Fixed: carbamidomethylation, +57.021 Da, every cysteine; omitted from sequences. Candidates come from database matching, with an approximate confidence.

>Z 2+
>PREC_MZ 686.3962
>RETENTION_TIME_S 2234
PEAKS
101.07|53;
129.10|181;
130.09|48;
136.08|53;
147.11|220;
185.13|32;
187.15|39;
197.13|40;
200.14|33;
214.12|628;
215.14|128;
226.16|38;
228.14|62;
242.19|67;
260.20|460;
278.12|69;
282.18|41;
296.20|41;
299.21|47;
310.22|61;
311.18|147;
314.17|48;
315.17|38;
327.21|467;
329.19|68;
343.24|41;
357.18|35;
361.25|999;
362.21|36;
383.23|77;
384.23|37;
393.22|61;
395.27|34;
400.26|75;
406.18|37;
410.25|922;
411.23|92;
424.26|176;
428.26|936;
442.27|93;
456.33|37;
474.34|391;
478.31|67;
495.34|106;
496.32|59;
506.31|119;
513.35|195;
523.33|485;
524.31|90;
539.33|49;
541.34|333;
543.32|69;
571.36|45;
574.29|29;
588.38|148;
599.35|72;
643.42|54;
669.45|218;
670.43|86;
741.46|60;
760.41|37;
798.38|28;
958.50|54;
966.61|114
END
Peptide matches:
#1 YNQPKPEIAALK, probability 90%
Modified residues: none
Elemental formula: C63H102N16O18
Calculated mass: 1370.7558 Da
Error: +16.1 ppm
Intensity explained: 14%
Bond coverage: 5 of 11
Protein: Uncharacterized protein (BTBSAS_80039, A0A1D2LHG5)
Location: 181-192
Taxon: Brochothrix thermosphacta
Order not shown by the fragments: Y1-N2, P4-K5, P6-A10
Marked peaks:
m/z 101.07: imm. Q
m/z 129.10: y1-H2O
m/z 130.09: y1-NH3
m/z 136.08: imm. Y
m/z 147.11: y1
m/z 242.19: y2-H2O
m/z 260.20: y2
m/z 278.12: b2
m/z 406.18: b3
m/z 741.46: y7
m/z 966.61: y9

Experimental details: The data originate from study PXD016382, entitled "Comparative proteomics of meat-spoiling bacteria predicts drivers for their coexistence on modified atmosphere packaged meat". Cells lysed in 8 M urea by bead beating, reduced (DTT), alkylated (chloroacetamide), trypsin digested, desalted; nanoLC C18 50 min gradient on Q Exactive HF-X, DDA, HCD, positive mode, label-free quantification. The sample: material: bacterial cells; medium: meat simulation medium; time: exponential growth phase. The digestion used trypsin. The instrument in this experiment was Q Exactive HF-X; ions were fragmented by HCD.